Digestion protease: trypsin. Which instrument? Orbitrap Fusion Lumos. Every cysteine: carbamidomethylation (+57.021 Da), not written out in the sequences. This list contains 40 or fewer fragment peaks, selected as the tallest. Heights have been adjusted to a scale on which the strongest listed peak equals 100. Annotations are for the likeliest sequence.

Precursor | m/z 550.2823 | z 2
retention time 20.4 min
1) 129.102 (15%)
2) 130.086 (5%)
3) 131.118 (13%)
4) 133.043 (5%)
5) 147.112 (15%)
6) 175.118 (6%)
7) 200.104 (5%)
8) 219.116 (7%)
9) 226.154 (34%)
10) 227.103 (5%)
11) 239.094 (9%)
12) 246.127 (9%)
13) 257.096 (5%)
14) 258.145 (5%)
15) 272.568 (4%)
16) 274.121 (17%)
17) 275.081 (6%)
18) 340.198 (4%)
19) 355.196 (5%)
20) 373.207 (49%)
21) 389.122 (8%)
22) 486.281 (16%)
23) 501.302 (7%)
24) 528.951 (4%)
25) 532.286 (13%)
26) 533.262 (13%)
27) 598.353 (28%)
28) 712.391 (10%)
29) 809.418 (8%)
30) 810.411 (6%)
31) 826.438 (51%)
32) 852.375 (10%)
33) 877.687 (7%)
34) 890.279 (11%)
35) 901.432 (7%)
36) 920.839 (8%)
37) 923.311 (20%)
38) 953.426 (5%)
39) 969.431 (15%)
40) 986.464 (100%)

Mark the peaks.
y8 986.464, y7 826.438, y3 373.207, internal PK 226.154, y5 598.353, b2 274.121, y1-H2O 129.102, y1 147.112, y8-NH3 969.431, y6 712.391, a2 246.127, internal CNN 389.122, y7-NH3 809.418, y4 501.302, internal CN 275.081, internal PE 227.103, y3-H2O 355.196, imm C(cam) 133.043, y1-NH3 130.086, y2-H2O 258.145, internal NPK 340.198

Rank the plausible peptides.
ICNNPKPEK, probability 99%

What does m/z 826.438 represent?
You are looking at y7 at m/z 826.438, which corresponds to the last 7 residues (NNPKPEK), charge 1+.

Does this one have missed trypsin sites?
Zero missed sites.